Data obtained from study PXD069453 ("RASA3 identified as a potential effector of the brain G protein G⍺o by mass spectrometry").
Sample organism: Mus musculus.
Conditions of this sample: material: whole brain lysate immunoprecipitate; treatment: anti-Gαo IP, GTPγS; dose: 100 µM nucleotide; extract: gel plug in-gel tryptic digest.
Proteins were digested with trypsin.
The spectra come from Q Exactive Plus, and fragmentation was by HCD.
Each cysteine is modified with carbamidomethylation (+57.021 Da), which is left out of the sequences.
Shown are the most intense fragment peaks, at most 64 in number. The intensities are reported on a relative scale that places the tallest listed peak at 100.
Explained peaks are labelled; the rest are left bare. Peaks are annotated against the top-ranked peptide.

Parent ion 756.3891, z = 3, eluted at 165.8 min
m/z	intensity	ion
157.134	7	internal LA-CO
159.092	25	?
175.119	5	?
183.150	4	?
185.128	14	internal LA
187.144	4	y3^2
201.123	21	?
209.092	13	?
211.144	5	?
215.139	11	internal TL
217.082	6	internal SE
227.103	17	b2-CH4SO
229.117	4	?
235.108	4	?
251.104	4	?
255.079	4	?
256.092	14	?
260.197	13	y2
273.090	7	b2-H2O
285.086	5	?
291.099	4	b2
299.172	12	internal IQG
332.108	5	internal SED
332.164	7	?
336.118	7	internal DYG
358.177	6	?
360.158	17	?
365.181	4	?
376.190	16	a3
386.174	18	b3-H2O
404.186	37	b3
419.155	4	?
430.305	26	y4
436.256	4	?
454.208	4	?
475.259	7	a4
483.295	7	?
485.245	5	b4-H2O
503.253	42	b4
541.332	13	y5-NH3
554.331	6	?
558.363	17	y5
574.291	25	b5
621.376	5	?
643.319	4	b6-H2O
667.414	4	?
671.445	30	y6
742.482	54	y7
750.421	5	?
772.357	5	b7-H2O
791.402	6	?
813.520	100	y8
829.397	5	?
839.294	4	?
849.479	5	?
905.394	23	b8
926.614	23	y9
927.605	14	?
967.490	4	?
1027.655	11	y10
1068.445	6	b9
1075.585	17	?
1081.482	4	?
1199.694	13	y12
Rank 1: (ac)-M(ox)TLVASEDYGDTLAAIQGLLK - 0.90
Mods: acetylation on the N-terminus and oxidation on M1 | Bonds covered: 15 of 20 | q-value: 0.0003 | Neutral mass: 2266.145 Da